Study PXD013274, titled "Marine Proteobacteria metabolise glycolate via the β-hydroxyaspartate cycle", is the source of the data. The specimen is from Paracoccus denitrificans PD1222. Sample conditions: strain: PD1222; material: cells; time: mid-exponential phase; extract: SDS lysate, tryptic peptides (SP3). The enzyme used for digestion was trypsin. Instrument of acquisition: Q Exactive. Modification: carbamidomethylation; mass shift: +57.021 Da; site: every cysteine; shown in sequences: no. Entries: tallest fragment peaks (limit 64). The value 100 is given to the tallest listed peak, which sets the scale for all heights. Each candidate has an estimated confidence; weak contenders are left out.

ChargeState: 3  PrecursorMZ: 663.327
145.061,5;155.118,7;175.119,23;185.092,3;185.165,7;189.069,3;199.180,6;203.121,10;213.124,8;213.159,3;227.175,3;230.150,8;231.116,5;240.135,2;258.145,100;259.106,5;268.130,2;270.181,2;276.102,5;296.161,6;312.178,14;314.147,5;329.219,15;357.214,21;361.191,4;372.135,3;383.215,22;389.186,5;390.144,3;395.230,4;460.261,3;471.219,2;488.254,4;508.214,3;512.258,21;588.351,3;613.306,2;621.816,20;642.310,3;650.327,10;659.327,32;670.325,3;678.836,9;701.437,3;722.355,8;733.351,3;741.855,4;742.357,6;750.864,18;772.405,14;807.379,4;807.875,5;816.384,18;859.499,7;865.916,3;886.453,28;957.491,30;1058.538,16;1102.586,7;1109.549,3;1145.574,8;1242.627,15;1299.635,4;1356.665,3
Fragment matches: 175.119 y1; 312.178 y2; 383.215 y3; 512.258 y4; 659.327 y5; 772.405 y6; 886.453 y7; 957.491 y8; 1058.538 y9; 1145.574 y10; 1242.627 y11; 621.816 y11++; 1299.635 y12; 650.327 y12++; 1356.665 y13; 678.836 y13++; 722.355 y14++; 750.864 y15++; 816.384 y16++; 865.916 y17++; 145.061 b2; 258.145 b3; 357.214 b4; 488.254 b5; 613.306 y11-NH3++; 670.325 y13-NH3++; 741.855 y15-H2O++; 742.357 y15-NH3++; 807.379 y16-H2O++; 807.875 y16-NH3++; 240.135 b3-H2O; 230.150 a3; 329.219 a4; 460.261 a5; 185.092 int. PS; 185.165 int. LV-CO; 189.069 int. MG; 203.121 int. VM-CO; 213.159 int. LV; 231.116 int. VM; 259.106 int. GSGG; 270.181 int. GLV; 276.102 int. MGS; 471.219 int. PSTAN
First choice: SGLVMGSGGPSTANLFEAHR
Chance of being right: 0.99
Next best: n/a
Calculated monoisotopic mass: 1986.9582 Da
Intensity explained: 86%
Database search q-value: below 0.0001
Protein: 3-oxoacyl-[acyl-carrier-protein] synthase 1 (Pden_1650, A1B2K3)
Location: 98-117
Organism: Paracoccus denitrificans
Residues the ladder does not order: S1-G2